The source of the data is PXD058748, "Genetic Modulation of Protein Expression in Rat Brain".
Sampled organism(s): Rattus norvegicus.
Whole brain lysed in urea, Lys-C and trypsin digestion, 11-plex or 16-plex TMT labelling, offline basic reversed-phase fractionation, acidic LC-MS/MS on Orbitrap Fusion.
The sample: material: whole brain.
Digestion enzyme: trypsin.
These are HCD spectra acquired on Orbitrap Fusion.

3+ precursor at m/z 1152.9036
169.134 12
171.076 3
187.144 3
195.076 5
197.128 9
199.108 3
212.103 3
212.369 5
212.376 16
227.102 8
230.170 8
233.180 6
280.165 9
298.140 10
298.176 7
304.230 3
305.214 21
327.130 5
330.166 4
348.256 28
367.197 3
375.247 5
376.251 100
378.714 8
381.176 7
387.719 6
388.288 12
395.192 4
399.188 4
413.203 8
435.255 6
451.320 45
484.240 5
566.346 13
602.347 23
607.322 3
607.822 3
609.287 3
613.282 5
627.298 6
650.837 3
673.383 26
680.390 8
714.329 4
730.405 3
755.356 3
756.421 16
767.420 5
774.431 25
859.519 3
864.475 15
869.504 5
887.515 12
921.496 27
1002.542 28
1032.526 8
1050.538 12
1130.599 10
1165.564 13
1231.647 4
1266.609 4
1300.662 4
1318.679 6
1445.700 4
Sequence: [+304.2071]-APEATLDQTSPVTDAEM[+15.9949]LTDEGPSNDK[+304.2071] (very high, 99%)
Calculated mass: 3455.6747 Da; Precursor mass error: +4.1 ppm; Share of listed intensity explained: 81%; Backbone bonds with an ion: 18 of 26; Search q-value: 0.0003; Organism: Rattus norvegicus; Precursor neutral mass: 3455.689 Da; Stretches of unproven order: P2-E3, P11-L18
Labelled peaks:
169.134 12 internal PV-CO
171.076 3 ?
187.144 3 ?
195.076 5 ?
197.128 9 internal PV
199.108 3 internal PE-CO
212.103 3 ?
212.369 5 ?
212.376 16 ?
227.102 8 internal PE
230.170 8 ?
233.180 6 ?
280.165 9 internal PVT-H2O
298.140 10 internal PEA
298.176 7 internal PVT
304.230 3 ?
305.214 21 cleaved tag
327.130 5 ?
330.166 4 internal TLD
348.256 28 a1
367.197 3 ?
375.247 5 ?
376.251 100 b1
378.714 8 ?
381.176 7 ?
387.719 6 ?
388.288 12 ?
395.192 4 ?
399.188 4 internal PEAT
413.203 8 internal PVTD
435.255 6 ?
451.320 45 y1
484.240 5 internal PVTDA
566.346 13 y2
602.347 23 b3
607.322 3 ?
607.822 3 ?
609.287 3 ?
613.282 5 internal PVTDAE
627.298 6 internal PEATLD
650.837 3 ?
673.383 26 b4
680.390 8 y3
714.329 4 ?
730.405 3 ?
755.356 3 y11-NH3++
756.421 16 b5-H2O
767.420 5 y4
774.431 25 b5
859.519 3 a6
864.475 15 y5
869.504 5 b6-H2O
887.515 12 b6
921.496 27 y6
1002.542 28 b7
1032.526 8 y7-H2O
1050.538 12 y7
1130.599 10 b8
1165.564 13 y8
1231.647 4 b9
1266.609 4 y9
1300.662 4 b10-H2O
1318.679 6 b10
1445.700 4 ?